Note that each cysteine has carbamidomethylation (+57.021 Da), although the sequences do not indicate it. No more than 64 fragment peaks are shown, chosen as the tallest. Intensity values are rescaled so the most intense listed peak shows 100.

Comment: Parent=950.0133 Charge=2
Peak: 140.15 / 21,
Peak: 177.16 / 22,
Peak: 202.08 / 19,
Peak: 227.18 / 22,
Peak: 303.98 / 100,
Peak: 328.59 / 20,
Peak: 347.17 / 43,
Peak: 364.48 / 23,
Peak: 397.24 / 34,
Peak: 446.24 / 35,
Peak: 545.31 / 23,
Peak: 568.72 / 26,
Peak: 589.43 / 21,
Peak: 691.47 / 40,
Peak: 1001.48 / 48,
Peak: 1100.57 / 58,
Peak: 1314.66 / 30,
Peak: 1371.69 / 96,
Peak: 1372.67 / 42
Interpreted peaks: 347.17 y3 +GDR, 446.24 y4 +V, 545.31 y5 +V, 1100.57 y10, 1314.66 y12 +DV, 1371.69 y13 +G, 227.18 b2 +LI, 397.24 b4-H2O
Peptide call: LITSIGDVVNNDIVVGDR
Probability correct: 0.90
PTMs: none
Elemental formula: C81H139N23O29
Theoretical neutral mass: 1898.0109 Da
Explained intensity: 47%
Precursor neutral mass: 1898.012 Da
Order taken from the database: T3-I5, D7-V8, V9-I13, G16-R18

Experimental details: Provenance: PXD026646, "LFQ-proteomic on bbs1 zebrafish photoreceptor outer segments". The sample is from Danio rerio. Recorded for this sample: material: photoreceptor outer segments (retina); genotype: wild type sibling; time: adult, 5 months; extract: sucrose gradient enriched outer segments. Proteins were proteolysed with trypsin. For these measurements the instrument was Q Exactive HF and fragmentation was done by HCD.